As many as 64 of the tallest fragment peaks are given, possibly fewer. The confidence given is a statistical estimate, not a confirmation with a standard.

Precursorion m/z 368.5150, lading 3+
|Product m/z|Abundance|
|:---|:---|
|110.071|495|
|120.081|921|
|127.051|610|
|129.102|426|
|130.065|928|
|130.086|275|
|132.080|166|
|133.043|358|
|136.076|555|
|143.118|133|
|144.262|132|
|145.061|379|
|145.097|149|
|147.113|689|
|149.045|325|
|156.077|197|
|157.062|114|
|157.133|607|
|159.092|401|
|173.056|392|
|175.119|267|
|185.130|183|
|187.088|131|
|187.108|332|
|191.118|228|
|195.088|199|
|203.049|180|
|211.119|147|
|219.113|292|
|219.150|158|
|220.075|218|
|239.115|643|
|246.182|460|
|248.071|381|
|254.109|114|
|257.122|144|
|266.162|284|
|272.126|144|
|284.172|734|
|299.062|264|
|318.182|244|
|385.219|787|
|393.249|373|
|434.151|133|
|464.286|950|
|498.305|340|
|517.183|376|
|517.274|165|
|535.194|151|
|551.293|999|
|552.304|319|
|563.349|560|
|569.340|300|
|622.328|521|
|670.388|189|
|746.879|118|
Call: C(cam)SWTAITHK
Estimated probability: 0.99
Modifications: carbamidomethylation on C1 | Calculated monoisotopic mass: 1102.5230 Da | Matched intensity: 32% | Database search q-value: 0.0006 | Neutral mass: 1102.523 Da
Ion assignments: 110.071 (H immonium), 129.102 (y1-H2O), 130.086 (y1-NH3), 133.043 (a1), 147.113 (y1), 159.092 (W immonium), 220.075 (a2), 248.071 (b2), 266.162 (y2-H2O), 284.172 (y2), 385.219 (y3), 434.151 (b3), 498.305 (y4), 517.183 (b4-H2O), 535.194 (b4), 569.340 (y5), 670.388 (y6)

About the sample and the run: The biological source of the sample is Homo sapiens. Conditions of this sample: material: laser-microdissected kidney biopsy tissue (FFPE); clinical group: idiopathic nephrotic syndrome. The protease used was trypsin. How were the spectra acquired? On Orbitrap Exploris 480, using HCD.